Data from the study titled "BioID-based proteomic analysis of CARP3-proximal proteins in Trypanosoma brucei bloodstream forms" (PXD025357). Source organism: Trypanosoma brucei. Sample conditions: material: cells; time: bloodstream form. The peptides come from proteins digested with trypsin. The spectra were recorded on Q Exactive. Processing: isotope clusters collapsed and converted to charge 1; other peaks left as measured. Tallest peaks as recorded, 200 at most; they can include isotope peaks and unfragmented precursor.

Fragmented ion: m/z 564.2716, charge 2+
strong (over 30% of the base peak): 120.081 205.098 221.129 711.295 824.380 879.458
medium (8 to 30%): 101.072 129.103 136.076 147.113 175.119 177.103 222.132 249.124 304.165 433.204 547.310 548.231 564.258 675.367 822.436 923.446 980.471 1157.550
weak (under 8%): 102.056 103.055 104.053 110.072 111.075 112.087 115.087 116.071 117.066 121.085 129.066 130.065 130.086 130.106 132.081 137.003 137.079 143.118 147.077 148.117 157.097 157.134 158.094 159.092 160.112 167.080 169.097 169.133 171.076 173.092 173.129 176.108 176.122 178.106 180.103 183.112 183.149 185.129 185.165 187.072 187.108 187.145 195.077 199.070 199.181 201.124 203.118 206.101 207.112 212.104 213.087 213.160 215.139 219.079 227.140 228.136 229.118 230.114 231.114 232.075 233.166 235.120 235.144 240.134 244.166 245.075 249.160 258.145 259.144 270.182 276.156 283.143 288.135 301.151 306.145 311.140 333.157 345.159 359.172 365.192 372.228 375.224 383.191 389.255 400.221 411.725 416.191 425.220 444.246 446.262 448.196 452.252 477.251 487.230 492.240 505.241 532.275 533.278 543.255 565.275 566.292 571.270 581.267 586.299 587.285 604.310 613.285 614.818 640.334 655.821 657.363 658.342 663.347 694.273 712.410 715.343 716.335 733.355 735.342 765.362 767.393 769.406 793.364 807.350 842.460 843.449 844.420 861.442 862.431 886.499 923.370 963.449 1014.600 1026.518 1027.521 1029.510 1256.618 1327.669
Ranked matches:
- FGVLYDEER 0.99
Chemical formula: C51H74N12O17
Theoretical neutral mass: 1126.5295 Da
Mass error: -0.7 ppm
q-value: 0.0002
Precursor neutral mass: 1126.529 Da
Order not fixed by the main ion series: none
Annotated peaks:
- y1, 175.12
- y3, 433.20
- y4, 548.23
- y5, 711.30
- y7, 923.45
- y8, 980.47
- b2, 205.10
- b3, 304.17
- b7, 824.38
- y1-NH3, 158.09
- y5-NH3, 694.27
- y6-NH3, 807.35
- y8-NH3, 963.45
- a2, 177.10
- GV-CO internal, 129.10
- GV internal, 157.10
- VL-CO internal, 185.17
- VL internal, 213.16
- DE internal, 245.08
- GVL internal, 270.18
- Imm-E, 102.06
- Imm-R-NH3, 112.09
- Imm-F, 120.08
- Imm-Y, 136.08
- Imm-F M+1, 121.09
- GV-CO internal M+1, 130.11
- Imm-Y M+1, 137.08
- y1 M+1, 176.12
- a2 M+1, 178.11
- b2 M+1, 206.10